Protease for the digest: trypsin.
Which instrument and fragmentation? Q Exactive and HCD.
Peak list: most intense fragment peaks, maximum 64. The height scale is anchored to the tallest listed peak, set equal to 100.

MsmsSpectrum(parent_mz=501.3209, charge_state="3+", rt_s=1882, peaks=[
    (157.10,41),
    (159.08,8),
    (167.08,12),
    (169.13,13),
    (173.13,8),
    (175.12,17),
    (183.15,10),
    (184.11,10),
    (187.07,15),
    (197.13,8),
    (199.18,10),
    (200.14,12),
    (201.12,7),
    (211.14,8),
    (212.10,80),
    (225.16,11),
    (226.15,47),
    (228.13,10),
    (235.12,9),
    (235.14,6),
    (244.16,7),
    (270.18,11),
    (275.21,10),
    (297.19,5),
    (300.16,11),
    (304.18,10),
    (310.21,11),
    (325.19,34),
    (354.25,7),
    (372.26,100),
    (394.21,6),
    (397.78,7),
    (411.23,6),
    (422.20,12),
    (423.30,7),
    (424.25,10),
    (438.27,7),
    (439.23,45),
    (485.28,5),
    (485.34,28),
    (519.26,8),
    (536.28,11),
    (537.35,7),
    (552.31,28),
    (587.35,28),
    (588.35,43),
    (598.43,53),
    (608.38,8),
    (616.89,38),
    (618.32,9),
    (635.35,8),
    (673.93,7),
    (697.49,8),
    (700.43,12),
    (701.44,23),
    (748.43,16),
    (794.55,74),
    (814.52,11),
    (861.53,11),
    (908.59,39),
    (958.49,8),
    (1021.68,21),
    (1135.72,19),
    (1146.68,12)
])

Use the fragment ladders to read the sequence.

The precursor has m/z 501.3209 and charge 3+, which gives a neutral mass of 1500.941 Da.

y series from the C-terminal end, starting value H2O + H+ (19.018):
y2 275.21: +256.19 = perhaps K + K
y3 372.26: +97.05 = P
y4 485.34: +113.08 = L/I
y5 598.43: +113.09 = L/I
y6 697.49: +99.06 = V
y7 794.55: +97.06 = P
y8 908.59: +114.04 = N
y9 1021.68: +113.09 = L/I
y10 1135.72: +114.04 = N
Final y -> MH+: 366.23 = a gap (residues unknown)

b fragments, read from the N-terminus, starting with one proton (1.007):
b? 157.10: +156.09 = a gap that could be R, or G + V
b? 270.18: +113.08 = L/I

Across the two ladders, b 270.18 to the complement of y 1135.72: 97.06 = P

Result: {156.09}LPNLNPVLLP{256.19}, incomplete where a mass is shown. I and L are not distinguished.

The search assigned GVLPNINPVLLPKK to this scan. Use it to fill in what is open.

156.09 = GV (calculated 156.090)
256.19 = KK (calculated 256.190)
Its calculated mass is 1500.939 Da, and the precursor gives 1500.941.

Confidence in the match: high
Fragment annotation: 372.26 is y3; 794.55 is y7; 598.43 is y5; 439.23 is internal PNIN; 157.10 is b2; 908.59 is y8; 616.89 is y11++; 325.19 is internal LPN; 485.34 is y4; 1021.68 is y9; 1135.72 is y10; 310.21 is internal VLP; 270.18 is b3; 536.28 is internal PNINP; 275.21 is y2; 424.25 is internal VLPN; 608.38 is y11-NH3++; 635.35 is internal PNINPV; 697.49 is y6; 423.30 is internal PVLL; 397.78 is y7++; 354.25 is y3-H2O; 438.27 is internal LPNI